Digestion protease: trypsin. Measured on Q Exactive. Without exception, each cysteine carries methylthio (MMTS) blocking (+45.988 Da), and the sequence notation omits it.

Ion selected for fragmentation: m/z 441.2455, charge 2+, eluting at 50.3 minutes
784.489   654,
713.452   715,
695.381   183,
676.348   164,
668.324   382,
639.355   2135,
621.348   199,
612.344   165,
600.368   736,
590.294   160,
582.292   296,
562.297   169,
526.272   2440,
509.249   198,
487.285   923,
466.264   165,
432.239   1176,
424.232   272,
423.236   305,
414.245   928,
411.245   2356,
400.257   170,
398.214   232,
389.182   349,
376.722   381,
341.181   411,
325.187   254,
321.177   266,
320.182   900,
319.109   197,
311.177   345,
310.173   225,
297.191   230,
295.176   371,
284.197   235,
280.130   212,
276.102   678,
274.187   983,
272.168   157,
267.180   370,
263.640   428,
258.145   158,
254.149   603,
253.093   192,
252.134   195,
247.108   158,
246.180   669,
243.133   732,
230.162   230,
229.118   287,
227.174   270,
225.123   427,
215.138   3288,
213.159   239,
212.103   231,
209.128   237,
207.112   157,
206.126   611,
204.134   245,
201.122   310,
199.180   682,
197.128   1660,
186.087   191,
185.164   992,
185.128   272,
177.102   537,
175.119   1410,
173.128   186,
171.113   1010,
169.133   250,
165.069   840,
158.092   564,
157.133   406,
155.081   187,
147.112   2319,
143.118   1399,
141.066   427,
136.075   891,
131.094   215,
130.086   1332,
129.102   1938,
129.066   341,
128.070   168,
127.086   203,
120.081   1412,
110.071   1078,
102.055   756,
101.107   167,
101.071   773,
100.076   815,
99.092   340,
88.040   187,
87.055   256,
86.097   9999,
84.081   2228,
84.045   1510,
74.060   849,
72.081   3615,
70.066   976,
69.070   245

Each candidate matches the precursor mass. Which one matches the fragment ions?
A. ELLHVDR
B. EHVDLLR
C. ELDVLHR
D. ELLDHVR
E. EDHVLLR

Answer: D
Matched fragment ions of the b and y series: 7 for A, 2 for B, 5 for C, 9 for D and 2 for E.

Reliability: firm
Fragment assignments: y1+ (175.119); y2+ (274.187); y3+ (411.245); y4+ (526.272); y4++ (263.640); y5+ (639.355); y5++ (320.182); y6++ (376.722); b2+ (243.133); y1-NH3+ (158.092); y4-NH3+ (509.249); y5-H2O+ (621.348); y5-H2O++ (311.177); b2-H2O+ (225.123); b5-H2O+ (590.294); a1+ (102.055); a2+ (215.138); p-H2O++ (432.239); int. LL-CO (199.180); int. LD-CO (201.122); int. LL (227.174); int. LD (229.118); int. DH (253.093); immonium V (72.081); immonium E-H2O (84.045); immonium L/I (86.097); immonium D (88.040); immonium H (110.071)